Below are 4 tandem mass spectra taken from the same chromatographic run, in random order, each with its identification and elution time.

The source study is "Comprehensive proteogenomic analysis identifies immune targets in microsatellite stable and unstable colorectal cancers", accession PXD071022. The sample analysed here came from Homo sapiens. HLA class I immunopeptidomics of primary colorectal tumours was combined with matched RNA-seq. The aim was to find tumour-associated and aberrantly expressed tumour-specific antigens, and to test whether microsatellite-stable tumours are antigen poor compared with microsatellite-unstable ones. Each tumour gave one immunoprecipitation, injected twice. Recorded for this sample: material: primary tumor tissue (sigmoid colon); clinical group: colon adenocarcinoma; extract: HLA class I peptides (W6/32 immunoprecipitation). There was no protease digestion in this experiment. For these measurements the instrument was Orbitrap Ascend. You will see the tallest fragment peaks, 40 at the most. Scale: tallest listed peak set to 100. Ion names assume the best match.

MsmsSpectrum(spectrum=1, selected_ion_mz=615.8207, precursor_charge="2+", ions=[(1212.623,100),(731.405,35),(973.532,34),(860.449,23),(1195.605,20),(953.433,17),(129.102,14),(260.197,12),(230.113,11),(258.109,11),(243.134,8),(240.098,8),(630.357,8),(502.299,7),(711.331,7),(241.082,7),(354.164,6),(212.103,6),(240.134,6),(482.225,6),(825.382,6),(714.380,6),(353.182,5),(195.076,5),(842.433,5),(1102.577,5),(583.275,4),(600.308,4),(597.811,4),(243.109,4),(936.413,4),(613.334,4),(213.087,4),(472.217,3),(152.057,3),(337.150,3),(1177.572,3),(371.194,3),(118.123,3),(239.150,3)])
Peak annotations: 260.197: y2 +KL | 502.299: y4 +NQ | 630.357: y5 +Q | 731.405: y6 +T | 860.449: y7 +E | 973.532: y8 +L | 1102.577: y9 +E | 258.109: b2 +QE | 371.194: b3 +L | 613.334: y5-17 | 714.380: y6-17 | 842.433: y7-18 | 240.098: b2-18 | 241.082: b2-17 | 353.182: b3-18 | 354.164: b3-17 | 482.225: b4-18 | 583.275: b5-18 | 711.331: b6-18 | 825.382: b7-18 | 953.433: b8-18 | 230.113: a2 | 243.109: QN internal | 243.134: EL internal | 472.217: TQNQ internal
Proposed peptides: {"QELETQNQKL": "near certain, 99%"}
tR = 37.4 min

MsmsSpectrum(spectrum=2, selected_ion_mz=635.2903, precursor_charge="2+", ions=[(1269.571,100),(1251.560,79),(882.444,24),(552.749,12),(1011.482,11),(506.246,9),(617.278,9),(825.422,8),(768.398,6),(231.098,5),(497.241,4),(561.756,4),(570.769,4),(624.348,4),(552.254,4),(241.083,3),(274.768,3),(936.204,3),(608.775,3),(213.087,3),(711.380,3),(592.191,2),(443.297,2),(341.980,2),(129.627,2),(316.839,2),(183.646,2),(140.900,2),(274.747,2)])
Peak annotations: 624.348: y5 | 711.380: y6 +S | 768.398: y7 +G | 825.422: y8 +G | 882.444: y9 +G | 1011.482: y10 +E | 506.246: y10^2+ | 570.769: y11^2+ +E | 552.749: b11^2+ | 497.241: y10-18^2+ | 561.756: y11-18^2+ | 241.083: b2-18 | 231.098: a2 | 1269.571: p
Proposed peptides: {"EEEGGGSSSKRF": "near certain, 99%"}
tR = 16.6 min

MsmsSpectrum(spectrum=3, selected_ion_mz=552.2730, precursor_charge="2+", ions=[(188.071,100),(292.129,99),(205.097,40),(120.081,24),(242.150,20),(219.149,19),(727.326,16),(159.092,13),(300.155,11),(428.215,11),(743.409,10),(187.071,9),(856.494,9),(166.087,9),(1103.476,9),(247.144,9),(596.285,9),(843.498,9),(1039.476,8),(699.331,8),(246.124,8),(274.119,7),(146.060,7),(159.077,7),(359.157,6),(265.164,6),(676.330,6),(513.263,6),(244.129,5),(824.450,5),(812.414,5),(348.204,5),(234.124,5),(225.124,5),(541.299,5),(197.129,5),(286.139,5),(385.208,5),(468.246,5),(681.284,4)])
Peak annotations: 205.097: y1 +W | 292.129: y2 +S | 676.330: y6 | 187.071: b2 +GE | 300.155: b3 +I | 428.215: b4 +Q | 541.299: b5 +I | 812.414: b8 +DGV | 274.119: y2-18 | 159.077: a2 | 244.129: GVS internal | 286.139: IDG internal | 359.157: DGVS internal | 385.208: IDGV internal | 159.092: imm W
Proposed peptides: {"GEIQIDGVSW": "near certain, 99%"}
tR = 106.5 min

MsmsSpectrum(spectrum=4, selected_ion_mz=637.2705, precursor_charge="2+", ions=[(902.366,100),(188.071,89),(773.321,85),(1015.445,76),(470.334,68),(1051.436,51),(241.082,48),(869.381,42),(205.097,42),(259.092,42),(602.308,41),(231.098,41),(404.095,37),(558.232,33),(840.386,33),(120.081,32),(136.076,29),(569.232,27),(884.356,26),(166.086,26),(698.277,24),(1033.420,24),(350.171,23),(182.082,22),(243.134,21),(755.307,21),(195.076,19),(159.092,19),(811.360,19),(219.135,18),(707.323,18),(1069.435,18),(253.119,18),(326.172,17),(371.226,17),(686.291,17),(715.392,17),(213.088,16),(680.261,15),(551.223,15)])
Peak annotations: 205.097: y1 +W | 558.232: y4 +HSE | 686.291: y5 +Q | 773.321: y6 +S | 902.366: y7 +E | 1015.445: y8 +I | 259.092: b2 +EE | 1069.435: b9 | 755.307: y6-18 | 884.356: y7-18 | 241.082: b2-18 | 1051.436: b9-18 | 231.098: a2 | 243.134: EI internal | 159.092: imm W
Proposed peptides: {"EEIESQHSEW": "near certain, 99%"}
tR = 49.9 min